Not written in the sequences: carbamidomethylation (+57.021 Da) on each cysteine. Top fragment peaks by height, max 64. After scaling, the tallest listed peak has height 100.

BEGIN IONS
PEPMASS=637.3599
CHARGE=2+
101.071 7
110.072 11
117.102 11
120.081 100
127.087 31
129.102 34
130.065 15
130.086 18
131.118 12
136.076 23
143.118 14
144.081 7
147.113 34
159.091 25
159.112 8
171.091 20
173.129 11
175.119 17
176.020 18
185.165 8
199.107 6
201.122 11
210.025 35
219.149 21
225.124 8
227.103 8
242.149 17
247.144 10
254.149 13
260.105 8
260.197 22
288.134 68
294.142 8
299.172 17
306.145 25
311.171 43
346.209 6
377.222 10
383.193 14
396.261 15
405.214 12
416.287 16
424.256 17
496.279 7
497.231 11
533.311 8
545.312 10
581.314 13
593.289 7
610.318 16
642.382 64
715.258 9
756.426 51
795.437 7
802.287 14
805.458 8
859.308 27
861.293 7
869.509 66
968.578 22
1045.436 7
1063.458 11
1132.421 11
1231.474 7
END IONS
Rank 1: GTFVINPEGVIK, firm
PTMs: none; Calculated monoisotopic mass: 1272.7078 Da; Mass error: -2.0 ppm; Explained intensity: 51%; Backbone bonds with an ion: 7 of 11; Stretches of unproven order: G1-F3, P7-E8, G9-V10
Fragment assignments:
m/z 147.113: y1 +K
m/z 260.197: y2 +I
m/z 416.287: y4 +GV
m/z 642.382: y6 +PE
m/z 756.426: y7 +N
m/z 869.509: y8 +I
m/z 968.578: y9 +V
m/z 306.145: b3 +GTF
m/z 405.214: b4 +V
m/z 129.102: y1-H2O
m/z 130.086: y1-NH3
m/z 288.134: b3-H2O
m/z 199.107: int PE-CO
m/z 219.149: int FV-CO
m/z 227.103: int PE
m/z 247.144: int FV
m/z 383.193: int PEGV
m/z 424.256: int VINP
m/z 496.279: int PEGVI
m/z 120.081: imm. F

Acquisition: Protein digestion was performed with trypsin. Fragment peaks have been charge-reduced to 1+ wherever their charge could be determined.